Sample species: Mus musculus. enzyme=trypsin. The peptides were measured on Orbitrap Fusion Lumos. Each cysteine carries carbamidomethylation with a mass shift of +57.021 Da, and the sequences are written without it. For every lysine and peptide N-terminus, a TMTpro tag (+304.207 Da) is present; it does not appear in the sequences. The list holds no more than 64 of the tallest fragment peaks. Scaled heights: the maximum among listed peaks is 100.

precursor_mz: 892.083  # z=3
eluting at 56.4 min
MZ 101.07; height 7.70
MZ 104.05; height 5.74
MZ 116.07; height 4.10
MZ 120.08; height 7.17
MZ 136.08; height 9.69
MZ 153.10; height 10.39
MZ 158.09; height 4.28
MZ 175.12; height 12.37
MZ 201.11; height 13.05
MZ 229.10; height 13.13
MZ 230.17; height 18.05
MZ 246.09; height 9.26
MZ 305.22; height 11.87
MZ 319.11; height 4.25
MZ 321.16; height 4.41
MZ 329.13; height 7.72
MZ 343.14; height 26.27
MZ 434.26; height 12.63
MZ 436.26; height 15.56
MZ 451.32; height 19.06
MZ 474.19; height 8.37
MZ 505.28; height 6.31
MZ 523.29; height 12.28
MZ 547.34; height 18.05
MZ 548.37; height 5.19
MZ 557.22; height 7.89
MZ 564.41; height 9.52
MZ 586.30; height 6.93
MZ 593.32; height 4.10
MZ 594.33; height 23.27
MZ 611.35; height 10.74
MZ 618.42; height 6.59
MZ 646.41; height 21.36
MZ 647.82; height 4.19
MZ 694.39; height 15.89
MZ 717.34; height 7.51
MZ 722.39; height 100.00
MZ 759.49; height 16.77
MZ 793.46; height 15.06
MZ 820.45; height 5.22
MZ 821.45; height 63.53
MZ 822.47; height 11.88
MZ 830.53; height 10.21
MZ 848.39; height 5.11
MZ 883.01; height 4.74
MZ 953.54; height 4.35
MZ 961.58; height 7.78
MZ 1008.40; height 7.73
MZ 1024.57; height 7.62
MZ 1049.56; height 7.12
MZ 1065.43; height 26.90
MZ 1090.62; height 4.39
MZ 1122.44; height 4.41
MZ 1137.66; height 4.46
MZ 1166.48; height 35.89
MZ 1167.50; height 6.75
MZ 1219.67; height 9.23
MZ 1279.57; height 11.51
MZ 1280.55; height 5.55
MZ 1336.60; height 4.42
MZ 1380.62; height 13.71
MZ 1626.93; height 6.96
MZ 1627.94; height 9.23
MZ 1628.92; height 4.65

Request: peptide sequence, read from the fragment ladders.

The precursor's neutral mass is 2673.227 Da, given m/z 892.083 and charge 3+.

Start at 19.018 (water plus a proton) and follow the y series from the C-terminus:
y1 175.12: +156.10 = R
y ion 586.30: +411.18 = an unread stretch
y ion 717.34: +131.04 = M
y ion 848.39: +131.05 = M
y ion 1008.40: +160.01 = C(+57.02)
y ion 1065.43: +57.03 = G
y ion 1166.48: +101.05 = T
y ion 1279.57: +113.09 = L/I
y ion 1380.62: +101.05 = T
Step from the last y ion to MH+: 1293.61 = an unread stretch

b series, reading in from the N-terminus, initial value a proton (1.007):
b1 436.26: +435.25 = M with the terminal +304.21
b2 523.29: +87.03 = S
b3 594.33: +71.04 = A
b4 722.39: +128.06 = Q
b5 821.45: +99.06 = V

From b 821.45, y 1380.62 and the neutral mass: 473.17 = an unread stretch

Result: MSAQV[gap 473.17]TLTGCMM[gap 411.18]R, incomplete where a mass is shown. Leu and Ile weigh the same, so both are written L.

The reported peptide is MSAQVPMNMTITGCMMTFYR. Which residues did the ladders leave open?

The gap of 473.17 is PMNM, calculated 473.177.
The gap of 411.18 is TFY, calculated 411.179.
Its calculated mass is 2673.224 Da, and the precursor gives 2673.227.

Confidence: 0.99
Peak identities:
175.12 y1
586.30 y4
717.34 y5
848.39 y6
1008.40 y7
1065.43 y8
1166.48 y9
1279.57 y10
1380.62 y11
436.26 b1
523.29 b2
594.33 b3
722.39 b4
821.45 b5
1049.56 b7
158.09 y1-NH3
321.16 y2-NH3
505.28 b2-H2O
694.39 a4
201.11 internal PM-CO
229.10 internal PM
246.09 internal MN
319.11 internal TGC
343.14 internal PMN
474.19 internal PMNM
101.07 imm(Q)
104.05 imm(M)
120.08 imm(F)
136.08 imm(Y)
305.22 whole tag